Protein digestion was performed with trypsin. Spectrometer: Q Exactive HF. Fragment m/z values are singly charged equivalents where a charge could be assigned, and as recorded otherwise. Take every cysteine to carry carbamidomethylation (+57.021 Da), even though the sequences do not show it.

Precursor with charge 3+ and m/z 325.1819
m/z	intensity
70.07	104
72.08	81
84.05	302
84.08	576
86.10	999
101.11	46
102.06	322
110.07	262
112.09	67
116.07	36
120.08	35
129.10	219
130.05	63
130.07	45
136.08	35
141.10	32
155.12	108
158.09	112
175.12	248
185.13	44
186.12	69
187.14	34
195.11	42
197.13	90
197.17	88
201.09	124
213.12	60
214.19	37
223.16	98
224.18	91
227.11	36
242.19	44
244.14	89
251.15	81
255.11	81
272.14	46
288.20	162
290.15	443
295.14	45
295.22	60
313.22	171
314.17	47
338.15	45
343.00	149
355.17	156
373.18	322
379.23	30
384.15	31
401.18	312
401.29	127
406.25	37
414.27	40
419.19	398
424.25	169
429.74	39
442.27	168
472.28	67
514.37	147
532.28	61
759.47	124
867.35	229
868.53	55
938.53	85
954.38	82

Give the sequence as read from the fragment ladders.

For precursor m/z 325.1819 and charge 3+: neutral mass 972.524 Da.

y ladder, read from the C-terminal end, beginning with water plus a proton (19.018):
y1 175.12: +156.10 = R
y2 290.15: +115.03 = possibly D
y3 419.19: +129.04 = E
y4 532.28: +113.09 = L/I
From the end of the y ladder to the whole peptide (MH+): 441.25 = a gap, not read here

b ladder (N-terminus first), start = proton (1.007):
b2 242.19: +241.18 = perhaps K + L/I (order unknown)
b3 313.22: +71.03 = A
b4 442.27: +129.05 = E

So far the sequence reads [gap 241.18]AELE[gap 115.03]R, with masses in place of the unread parts. L = Leu or Ile.

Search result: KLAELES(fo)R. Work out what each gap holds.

241.18 Da is KL, whose residues add up to 241.179.
115.03 Da is S(fo), whose residues add up to 115.027.
The whole peptide comes to 972.524 Da, against 972.524 measured.

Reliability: good
Assigned peaks:
84.05 immonium E-H2O
84.08 immonium K-NH3
86.10 immonium L/I
101.11 a1+
102.06 immonium E
112.09 immonium R-NH3
158.09 y1-NH3+
175.12 y1+
185.13 internal-LA
201.09 y3-H2O++
213.12 b4-NH3++
214.19 a2+
224.18 b2-H2O+
242.19 b2+
272.14 y2-H2O+
290.15 y2+
295.22 b3-H2O+
313.22 b3+
314.17 internal-LAE
401.18 y3-H2O+
414.27 a4+
419.19 y3+
424.25 b4-H2O+
442.27 b4+
532.28 y4+